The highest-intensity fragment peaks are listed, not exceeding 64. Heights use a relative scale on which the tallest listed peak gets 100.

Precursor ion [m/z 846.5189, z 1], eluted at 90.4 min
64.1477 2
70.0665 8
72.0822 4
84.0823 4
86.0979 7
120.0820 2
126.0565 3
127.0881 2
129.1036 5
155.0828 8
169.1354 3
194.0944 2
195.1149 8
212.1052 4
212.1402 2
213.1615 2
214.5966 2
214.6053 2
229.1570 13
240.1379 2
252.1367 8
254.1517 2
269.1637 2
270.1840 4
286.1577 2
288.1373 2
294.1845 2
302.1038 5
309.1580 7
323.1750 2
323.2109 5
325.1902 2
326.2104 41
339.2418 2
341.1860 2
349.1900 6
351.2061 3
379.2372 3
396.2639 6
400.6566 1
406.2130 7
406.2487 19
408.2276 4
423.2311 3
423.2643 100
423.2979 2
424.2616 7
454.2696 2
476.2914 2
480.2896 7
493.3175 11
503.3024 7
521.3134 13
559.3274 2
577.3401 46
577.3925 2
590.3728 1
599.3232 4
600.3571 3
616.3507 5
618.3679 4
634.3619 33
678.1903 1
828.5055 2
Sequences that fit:
1) VLGPGPPPL, probability 99%
Chemical formula: C41H67N9O10; Theoretical neutral mass: 845.5011 Da; Intensity explained: 81%; Cleavages seen: 6 of 8; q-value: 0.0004; Organism: Homo sapiens; Order not shown by the fragments: V1-L2, P8-L9
Fragment matches: Imm-P (70.0665); Imm-V (72.0822); Imm-L/I (86.0979); GP-CO internal (127.0881); GP internal (155.0828); PP internal (195.1149); GPG internal (212.1052); b2+ (213.1615); y2+ (229.1570); PGP internal (252.1367); b3+ (270.1840); GPGP internal (309.1580); LGPG internal (325.1902); y3+ (326.2104); PGPP internal (349.1900); a5+ (396.2639); b5-H2O+ (406.2487); y4+ (423.2643); b5+ (424.2616); y5+ (480.2896); a6+ (493.3175); b6-H2O+ (503.3024); b6+ (521.3134); y6+ (577.3401); a7+ (590.3728); b7-H2O+ (600.3571); b7+ (618.3679); y7+ (634.3619); precursor-H2O+ (828.5055)

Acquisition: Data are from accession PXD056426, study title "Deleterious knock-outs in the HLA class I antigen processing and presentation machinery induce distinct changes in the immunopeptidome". The sample derives from Homo sapiens. The sample: strain: HAP1; material: cultured cells; extract: HLA class I immunopeptides (W6/32 immunoprecipitation). The workflow contained no protease digestion step. Precursors were fragmented using HCD; instrument: Q Exactive HF.